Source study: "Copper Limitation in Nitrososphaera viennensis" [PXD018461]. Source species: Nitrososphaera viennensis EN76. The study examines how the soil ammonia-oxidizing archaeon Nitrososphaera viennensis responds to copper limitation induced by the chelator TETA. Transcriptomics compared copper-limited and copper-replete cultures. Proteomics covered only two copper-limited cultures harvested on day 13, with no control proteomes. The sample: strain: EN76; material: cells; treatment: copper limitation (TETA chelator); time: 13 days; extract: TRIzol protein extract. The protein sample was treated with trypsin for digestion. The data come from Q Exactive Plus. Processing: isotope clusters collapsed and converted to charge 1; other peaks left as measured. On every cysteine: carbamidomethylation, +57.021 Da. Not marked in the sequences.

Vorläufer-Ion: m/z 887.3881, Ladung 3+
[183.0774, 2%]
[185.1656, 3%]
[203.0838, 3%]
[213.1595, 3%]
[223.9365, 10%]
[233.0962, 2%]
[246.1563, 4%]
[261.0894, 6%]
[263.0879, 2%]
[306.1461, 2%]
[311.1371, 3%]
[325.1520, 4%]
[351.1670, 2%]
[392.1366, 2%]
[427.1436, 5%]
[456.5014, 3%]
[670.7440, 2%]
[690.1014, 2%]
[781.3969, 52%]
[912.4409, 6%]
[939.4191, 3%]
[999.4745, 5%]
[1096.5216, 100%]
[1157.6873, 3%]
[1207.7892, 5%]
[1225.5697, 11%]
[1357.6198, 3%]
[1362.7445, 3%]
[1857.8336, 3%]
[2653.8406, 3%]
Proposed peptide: EAEDFYLAYAMMEPSMPQFYAR
Confidence: 90%
Theoretical neutral mass: 2659.1433 Da | Mass error: -0.3 ppm | Intensity explained: 80% | Cleavages seen: 7 of 21 | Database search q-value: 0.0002 | Protein: Putative guanosine polyphosphate pyrophosphohydrolase/synthetase (NVIE_011070, A0A060HP45) | Taxon: Nitrososphaera viennensis | Order not fixed by the main ion series: E1-A8, Y9-M12, P17-Y20, A21-R22
Matched peaks: 183.0774 is b2-H2O; 203.0838 is int. AM; 233.0962 is int. ME-CO; 246.1563 is y2; 261.0894 is int. ME; 263.0879 is int. MM; 306.1461 is int. AYA; 311.1371 is int. FY; 427.1436 is b4-H2O; 781.3969 is y6; 912.4409 is y7; 939.4191 is b8; 999.4745 is y8; 1096.5216 is y9; 1225.5697 is y10